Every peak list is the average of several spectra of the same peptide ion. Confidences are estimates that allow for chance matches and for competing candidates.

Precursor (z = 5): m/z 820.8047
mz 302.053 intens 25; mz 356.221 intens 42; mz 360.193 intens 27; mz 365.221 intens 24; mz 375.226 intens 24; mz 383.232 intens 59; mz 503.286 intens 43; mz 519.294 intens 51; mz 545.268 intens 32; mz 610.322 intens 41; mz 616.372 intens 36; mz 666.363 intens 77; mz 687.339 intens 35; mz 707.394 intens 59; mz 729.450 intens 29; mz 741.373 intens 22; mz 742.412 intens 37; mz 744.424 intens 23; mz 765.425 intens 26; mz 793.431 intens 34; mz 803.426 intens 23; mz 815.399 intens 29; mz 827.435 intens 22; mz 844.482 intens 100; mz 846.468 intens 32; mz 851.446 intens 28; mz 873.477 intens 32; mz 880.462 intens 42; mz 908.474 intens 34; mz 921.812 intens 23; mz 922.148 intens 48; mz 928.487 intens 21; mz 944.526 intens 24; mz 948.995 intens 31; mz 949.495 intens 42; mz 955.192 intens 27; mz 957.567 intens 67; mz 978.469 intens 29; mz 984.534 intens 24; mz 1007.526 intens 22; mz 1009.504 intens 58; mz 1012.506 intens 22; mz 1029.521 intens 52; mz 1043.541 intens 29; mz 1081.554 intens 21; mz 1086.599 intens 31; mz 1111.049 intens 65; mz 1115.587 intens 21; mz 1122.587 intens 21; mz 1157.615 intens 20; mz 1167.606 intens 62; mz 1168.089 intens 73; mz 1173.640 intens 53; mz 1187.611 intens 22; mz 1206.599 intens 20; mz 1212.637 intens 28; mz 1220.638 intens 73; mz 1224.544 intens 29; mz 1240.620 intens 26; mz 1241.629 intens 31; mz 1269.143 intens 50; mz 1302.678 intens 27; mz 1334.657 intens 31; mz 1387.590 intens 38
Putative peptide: LADKQSVLEMSDVNERLEYLMAMMESEIDLLQVEK [almost certain]
Modifications: none | Elemental formula: C175H291N43O61S4 | Theoretical neutral mass: 4098.9873 Da | Intensity explained: 38% | Bond coverage: 17 of 34 | From protein: Lon protease (lon, P0A9M0) | Residues: 177-211 | Taxon: Escherichia coli
Annotated peaks: 375.226 -> y3 +VEK, 503.286 -> y4 +Q, 616.372 -> y5 +L, 729.450 -> y6 +L, 365.221 -> y6(2+), 844.482 -> y7 +D, 957.567 -> y8 +I, 1086.599 -> y9 +E, 1173.640 -> y10 +S, 1302.678 -> y11 +E, 928.487 -> y23(3+), 742.412 -> b7, 984.534 -> b9 +LE, 1115.587 -> b10 +M, 908.474 -> b16(2+), 1029.521 -> b18(2+) +LE, 1111.049 -> b19(2+) +Y, 1167.606 -> b20(2+) +L, 356.221 -> y6-H2O(2+), 827.435 -> y7-NH3, 1168.089 -> b20(2+) 13C

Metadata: Sample origin: Escherichia coli. Note that fragmentation was by HCD.